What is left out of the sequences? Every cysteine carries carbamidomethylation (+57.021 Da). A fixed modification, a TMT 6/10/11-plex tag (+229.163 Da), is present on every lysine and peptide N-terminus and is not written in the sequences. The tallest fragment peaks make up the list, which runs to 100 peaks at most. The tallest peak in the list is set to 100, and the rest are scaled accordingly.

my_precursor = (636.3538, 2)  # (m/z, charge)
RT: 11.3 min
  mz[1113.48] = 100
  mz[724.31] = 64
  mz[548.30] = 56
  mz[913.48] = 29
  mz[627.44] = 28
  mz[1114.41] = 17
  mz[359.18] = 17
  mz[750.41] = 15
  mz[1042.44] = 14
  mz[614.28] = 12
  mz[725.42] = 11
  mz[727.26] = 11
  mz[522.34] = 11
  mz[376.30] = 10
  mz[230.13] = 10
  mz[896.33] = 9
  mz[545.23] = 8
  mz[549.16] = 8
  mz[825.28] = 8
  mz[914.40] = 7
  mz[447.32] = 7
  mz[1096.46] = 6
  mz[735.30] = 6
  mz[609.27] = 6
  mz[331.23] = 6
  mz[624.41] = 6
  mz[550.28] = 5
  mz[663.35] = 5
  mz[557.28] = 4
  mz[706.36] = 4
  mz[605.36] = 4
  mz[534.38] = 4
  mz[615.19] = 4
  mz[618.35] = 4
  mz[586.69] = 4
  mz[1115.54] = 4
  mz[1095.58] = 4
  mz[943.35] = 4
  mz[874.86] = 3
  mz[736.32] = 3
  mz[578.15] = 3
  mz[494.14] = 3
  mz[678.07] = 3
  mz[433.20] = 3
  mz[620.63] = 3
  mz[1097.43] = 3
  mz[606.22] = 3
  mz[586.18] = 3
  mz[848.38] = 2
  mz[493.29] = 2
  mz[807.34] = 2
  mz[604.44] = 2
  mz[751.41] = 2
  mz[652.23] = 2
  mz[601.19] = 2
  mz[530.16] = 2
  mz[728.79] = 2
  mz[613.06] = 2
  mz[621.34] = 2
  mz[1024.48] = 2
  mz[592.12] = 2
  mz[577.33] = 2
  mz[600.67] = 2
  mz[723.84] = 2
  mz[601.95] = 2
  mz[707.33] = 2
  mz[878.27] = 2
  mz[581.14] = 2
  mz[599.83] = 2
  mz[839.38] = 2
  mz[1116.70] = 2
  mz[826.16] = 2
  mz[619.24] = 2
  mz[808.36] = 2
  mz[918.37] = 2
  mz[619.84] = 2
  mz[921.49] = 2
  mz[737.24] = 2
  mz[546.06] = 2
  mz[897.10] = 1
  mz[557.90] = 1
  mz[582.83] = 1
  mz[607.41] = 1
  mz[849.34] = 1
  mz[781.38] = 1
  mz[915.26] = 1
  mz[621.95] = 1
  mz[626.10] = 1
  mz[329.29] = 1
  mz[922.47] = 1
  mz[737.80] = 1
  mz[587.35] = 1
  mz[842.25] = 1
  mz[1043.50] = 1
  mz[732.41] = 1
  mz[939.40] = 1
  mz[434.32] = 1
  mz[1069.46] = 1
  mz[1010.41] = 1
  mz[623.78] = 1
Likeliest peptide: EYSDTAK
Confidence in the match: 0.99
Elemental formula: C50[13C]8H92N10[15N]2O19 | Calculated monoisotopic mass: 1270.6811 Da | Cleavages seen: 6 of 6 | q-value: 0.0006 | Source protein: Uncharacterized protein YodD (yodD, P64519) | Position in protein: 6-12 | Organism: Escherichia coli | Residues the ladder does not order: none
Peak assignments: 331.23 = a1, 359.18 = b1, 376.30 = y1, 447.32 = y2, 522.34 = b2, 548.30 = y3, 549.16 = y3 iso1, 609.27 = b3, 627.44 = precursor-18^2+, 663.35 = y4, 706.36 = b4-18, 707.33 = b4-18 iso1, 724.31 = b4, 725.42 = b4 iso1, 750.41 = y5, 751.41 = y5 iso1, 807.34 = b5-18, 825.28 = b5, 826.16 = b5 iso1, 896.33 = b6, 913.48 = y6, 914.40 = y6 iso1

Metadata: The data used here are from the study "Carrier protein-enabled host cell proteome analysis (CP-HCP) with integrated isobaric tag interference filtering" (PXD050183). Sample: Escherichia coli. Conditions of this sample: strain: DH5-alpha; material: cell lysate digest; medium: LB broth. Digestion protease: trypsin. Peptides were fragmented with CID and the spectra were recorded on Orbitrap Fusion. The fragment scans are low resolution (about ±0.5 m/z).